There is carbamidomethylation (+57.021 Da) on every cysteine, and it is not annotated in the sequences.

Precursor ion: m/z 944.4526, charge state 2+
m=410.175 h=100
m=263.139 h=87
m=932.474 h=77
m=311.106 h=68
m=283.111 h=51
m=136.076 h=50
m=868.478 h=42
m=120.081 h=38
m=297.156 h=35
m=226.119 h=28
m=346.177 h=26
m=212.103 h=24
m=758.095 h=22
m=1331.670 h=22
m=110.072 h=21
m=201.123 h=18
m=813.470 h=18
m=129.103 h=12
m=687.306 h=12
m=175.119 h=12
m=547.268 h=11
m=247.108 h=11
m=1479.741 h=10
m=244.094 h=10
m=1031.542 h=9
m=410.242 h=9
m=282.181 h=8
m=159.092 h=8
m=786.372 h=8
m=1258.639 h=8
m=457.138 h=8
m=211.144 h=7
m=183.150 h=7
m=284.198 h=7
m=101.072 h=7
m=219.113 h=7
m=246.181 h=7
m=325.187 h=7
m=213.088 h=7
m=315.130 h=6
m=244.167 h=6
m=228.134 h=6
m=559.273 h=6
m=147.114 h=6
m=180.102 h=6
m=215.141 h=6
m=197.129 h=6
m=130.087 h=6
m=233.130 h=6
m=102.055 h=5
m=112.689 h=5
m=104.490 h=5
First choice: M[Oxidation]YVFGGWVPLVM[Oxidation]DDVK
Chance of being right: 0.90
PTMs: oxidation on M1 and oxidation on M12
Error: -2.1 ppm
Intensity explained: 66%
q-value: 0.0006
Neutral mass: 1886.891 Da
Peak assignments: 147.114 is y1, 246.181 is y2, 932.474 is y8, 1031.542 is y9, 1331.670 is y12, 311.106 is b2, 410.175 is b3, 129.103 is y1-H2O, 130.087 is y1-NH3, 559.273 is y5-CH4SO, 868.478 is y8-CH4SO, 247.108 is b2-CH4SO, 346.177 is b3-CH4SO, 283.111 is a2, 183.150 is internal PL-CO, 197.129 is internal VP, 211.144 is internal PL, 263.139 is internal YV, 687.306 is internal PLVM[Oxidation]DD, 120.081 is imm(F), 136.076 is imm(Y), 159.092 is imm(W)

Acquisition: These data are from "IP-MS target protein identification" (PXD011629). Recorded for this sample: material: SDS-PAGE gel band of immunoprecipitate; treatment: immunoprecipitation with monoclonal antibody; extract: antibody pull-down, in-gel digest. Cleaved with trypsin. The technique used to fragment the peptides was HCD.